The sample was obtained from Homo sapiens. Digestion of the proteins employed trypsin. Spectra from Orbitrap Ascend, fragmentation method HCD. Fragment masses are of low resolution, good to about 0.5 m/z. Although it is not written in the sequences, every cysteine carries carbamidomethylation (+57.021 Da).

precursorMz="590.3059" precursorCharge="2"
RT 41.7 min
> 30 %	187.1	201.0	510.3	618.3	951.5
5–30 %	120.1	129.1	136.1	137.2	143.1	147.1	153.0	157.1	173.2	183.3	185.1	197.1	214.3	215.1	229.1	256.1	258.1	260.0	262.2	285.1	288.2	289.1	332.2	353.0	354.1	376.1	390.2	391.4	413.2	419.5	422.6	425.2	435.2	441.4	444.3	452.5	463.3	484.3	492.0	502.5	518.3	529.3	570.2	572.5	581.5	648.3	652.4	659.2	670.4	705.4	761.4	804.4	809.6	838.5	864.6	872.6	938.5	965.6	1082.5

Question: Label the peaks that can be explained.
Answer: y1 +R[+10.0083] (185.1); y3 +PM (413.2); y4 +P (510.3); y7 +ALD (809.6); y8 +E (938.5); b6 (670.4); b8 +PP (864.6); b3-17 (354.1); b4-17 (425.2); b6-18 (652.4); a2 (214.3); prec-18^2 (581.5)

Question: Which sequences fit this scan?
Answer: QIEALDPPMR[+10.0083]
Probability correct: 0.99

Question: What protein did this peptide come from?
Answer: TRAF-type zinc finger domain-containing protein 1 (TRAFD1, O14545), residues 171 to 180.